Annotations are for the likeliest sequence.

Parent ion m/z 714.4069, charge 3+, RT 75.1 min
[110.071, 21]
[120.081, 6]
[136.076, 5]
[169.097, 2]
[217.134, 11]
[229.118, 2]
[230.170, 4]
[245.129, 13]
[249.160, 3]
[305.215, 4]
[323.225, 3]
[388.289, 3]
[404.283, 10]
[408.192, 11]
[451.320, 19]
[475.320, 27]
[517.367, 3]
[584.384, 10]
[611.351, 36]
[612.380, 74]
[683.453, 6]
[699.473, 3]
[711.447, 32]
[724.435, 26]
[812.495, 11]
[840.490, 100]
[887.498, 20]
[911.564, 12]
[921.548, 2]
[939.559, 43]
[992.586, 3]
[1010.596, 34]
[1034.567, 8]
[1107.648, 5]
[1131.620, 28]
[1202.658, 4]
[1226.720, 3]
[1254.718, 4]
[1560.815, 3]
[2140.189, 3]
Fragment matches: 451.320 y_1 +K(+304.21), 611.351 y_2 +C(+57.02), 724.435 y_3 +I, 887.498 y_4 +Y, 1034.567 y_5 +F, 1131.620 y_6 +P, 1202.658 y_7 +A, 404.283 b_1 +(+304.21)-V, 475.320 b_2 +A, 612.380 b_3 +H, 711.447 b_4 +V, 840.490 b_5 +E, 939.559 b_6 +V, 1010.596 b_7 +A, 1107.648 b_8 +P, 1254.718 b_9 +F, 921.548 b_6-H2O, 992.586 b_7-H2O, 584.384 a_3, 683.453 a_4, 812.495 a_5, 911.564 a_6, 1226.720 a_9, 169.097 AP internal, 217.134 PF-CO internal, 229.118 VE internal, 245.129 PF internal, 408.192 PFY internal, 110.071 immonium H, 120.081 immonium F, 136.076 immonium Y, 305.215 intact tag
Top candidate: (+304.21)-VAHVEVAPFYIC(+57.02)K(+304.21)
How sure: 0.99
Mods: a TMTpro tag on the N-terminus, carbamidomethylation on C12 and a TMTpro tag on K13 | Elemental formula: C88[13C]14H159N19[15N]4O24S | Monoisotopic mass: 2140.2000 Da | Error: -0.5 ppm | Bonds covered: 12 of 12 | From protein: Solute carrier family 53 member 1 (Xpr1, A0A8I6GL93) | Protein positions: 177-189 | Protein's organism: Rattus norvegicus | Residues whose order the peaks leave open: none

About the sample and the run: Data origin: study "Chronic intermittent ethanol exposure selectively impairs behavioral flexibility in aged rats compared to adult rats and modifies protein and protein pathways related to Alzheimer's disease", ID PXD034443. The sample originates from Rattus norvegicus. Sample details: material: hippocampus; time: young adult (8 weeks old at start); tmt mix: ethanol gavage and water gavage rats; fraction: 12. Digest: trypsin. Instrument = Q Exactive HF.